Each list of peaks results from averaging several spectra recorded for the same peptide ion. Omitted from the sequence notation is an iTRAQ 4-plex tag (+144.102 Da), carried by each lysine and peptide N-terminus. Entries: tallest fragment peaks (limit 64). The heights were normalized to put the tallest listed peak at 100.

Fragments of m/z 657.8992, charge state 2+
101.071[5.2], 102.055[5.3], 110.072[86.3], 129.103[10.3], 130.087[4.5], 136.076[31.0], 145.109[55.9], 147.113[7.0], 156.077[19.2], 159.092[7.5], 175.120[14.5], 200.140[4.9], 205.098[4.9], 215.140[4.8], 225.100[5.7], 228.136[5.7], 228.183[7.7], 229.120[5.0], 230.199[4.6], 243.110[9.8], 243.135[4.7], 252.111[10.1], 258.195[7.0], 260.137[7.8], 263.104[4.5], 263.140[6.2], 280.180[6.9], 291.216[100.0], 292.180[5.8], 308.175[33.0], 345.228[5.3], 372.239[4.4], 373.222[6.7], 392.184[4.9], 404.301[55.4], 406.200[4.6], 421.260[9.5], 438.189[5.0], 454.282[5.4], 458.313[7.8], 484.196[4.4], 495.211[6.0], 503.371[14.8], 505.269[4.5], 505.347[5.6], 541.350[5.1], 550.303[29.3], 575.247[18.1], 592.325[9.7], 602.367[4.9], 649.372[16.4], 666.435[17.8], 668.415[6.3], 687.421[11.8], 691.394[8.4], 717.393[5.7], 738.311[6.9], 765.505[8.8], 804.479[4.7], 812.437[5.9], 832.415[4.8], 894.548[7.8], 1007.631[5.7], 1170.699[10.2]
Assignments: 102.06: immonium E; 136.08: immonium Y; 145.11: whole tag; 215.14: int IE-CO; 229.12: int EV; 243.14: int IE; 263.14: int VY; 280.18: a1; 291.22: y1; 308.18: b1; 392.18: int EVY; 404.30: y2; 421.26: b2; 503.37: y3; 505.27: int IEVY; 550.30: b3; 649.37: b4; 666.44: y4; 765.51: y5; 812.44: b5; 894.55: y6; 1007.63: y7
Proposed sequence: YIEVYVIK
Assignment confidence: 0.99
Formula: C59[13C]6H103N11[15N]2O15 | Calculated monoisotopic mass: 1313.7839 Da | Explained intensity: 53% | Backbone bonds with an ion: 7 of 7

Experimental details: Taxonomy: Plasmodium falciparum. Tandem mass spectra were obtained by HCD.